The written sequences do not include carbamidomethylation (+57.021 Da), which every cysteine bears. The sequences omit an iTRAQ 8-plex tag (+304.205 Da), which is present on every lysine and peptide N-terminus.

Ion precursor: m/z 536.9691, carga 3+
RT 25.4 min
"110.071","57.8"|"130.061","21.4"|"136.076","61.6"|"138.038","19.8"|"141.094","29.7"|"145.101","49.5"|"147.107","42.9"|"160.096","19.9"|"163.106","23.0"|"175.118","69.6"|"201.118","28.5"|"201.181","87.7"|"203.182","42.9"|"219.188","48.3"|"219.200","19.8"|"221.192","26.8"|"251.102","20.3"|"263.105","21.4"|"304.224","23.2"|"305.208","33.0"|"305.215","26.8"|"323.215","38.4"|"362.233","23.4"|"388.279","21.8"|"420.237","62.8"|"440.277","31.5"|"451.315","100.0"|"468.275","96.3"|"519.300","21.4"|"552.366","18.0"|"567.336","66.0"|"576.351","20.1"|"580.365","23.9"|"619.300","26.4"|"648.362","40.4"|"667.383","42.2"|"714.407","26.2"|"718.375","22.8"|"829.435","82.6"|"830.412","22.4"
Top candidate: YVFDLSEK - confident
Chemical formula: C61[13C]14H117N15[15N]2O21; Monoisotopic mass: 1607.9020 Da; Precursor error: -10.3 ppm; Share of listed intensity explained: 36%; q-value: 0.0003; Neutral mass: 1607.885 Da
Assignments: 451.315 [y1] | 580.365 [y2] | 667.383 [y3] | 468.275 [b1] | 567.336 [b2] | 714.407 [b3] | 829.435 [b4] | 440.277 [a1] | 136.076 [immonium Y] | 305.208 [cleaved tag]

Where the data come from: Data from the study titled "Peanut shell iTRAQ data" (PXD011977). Species: Arachis hypogaea. The sample: run type: fraction series; material: shell; extract: high-pH reversed-phase peptide fraction; itraq channels: mixed treatment conditions. Digest: trypsin. Instrument = TripleTOF 5600.